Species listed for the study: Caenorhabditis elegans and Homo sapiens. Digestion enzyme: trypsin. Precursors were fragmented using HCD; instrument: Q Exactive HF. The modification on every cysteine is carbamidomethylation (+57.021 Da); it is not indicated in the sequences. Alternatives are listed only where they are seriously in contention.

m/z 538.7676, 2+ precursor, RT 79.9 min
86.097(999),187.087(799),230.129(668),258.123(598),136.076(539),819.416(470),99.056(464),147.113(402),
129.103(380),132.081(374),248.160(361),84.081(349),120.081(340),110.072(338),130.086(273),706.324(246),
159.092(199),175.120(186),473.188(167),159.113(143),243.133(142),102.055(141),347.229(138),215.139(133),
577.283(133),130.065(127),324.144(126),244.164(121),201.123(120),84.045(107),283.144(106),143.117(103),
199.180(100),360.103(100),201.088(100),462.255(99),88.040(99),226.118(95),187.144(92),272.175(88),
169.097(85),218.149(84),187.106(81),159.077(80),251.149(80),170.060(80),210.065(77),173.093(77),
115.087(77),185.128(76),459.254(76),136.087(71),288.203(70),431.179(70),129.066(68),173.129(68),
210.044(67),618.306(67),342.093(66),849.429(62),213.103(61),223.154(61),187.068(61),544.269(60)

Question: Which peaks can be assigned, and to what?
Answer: 84.045 is Imm-E-H2O, 84.081 is Imm-K-NH3, 86.097 is Imm-L/I, 88.040 is Imm-D, 102.055 is Imm-E, 129.103 is y1-H2O, 130.086 is y1-NH3, 147.113 is y1, 159.092 is Imm-W, 230.129 is a2, 248.160 is y2, 258.123 is b2, 342.093 is internal EDD-H2O, 347.229 is y3, 360.103 is internal EDD, 431.179 is internal DDVT, 462.255 is y4, 473.188 is internal LEDD, 577.283 is y5, 706.324 is y6, 819.416 is y7

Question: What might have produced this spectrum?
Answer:
* AWLEDDVTK, high, 99%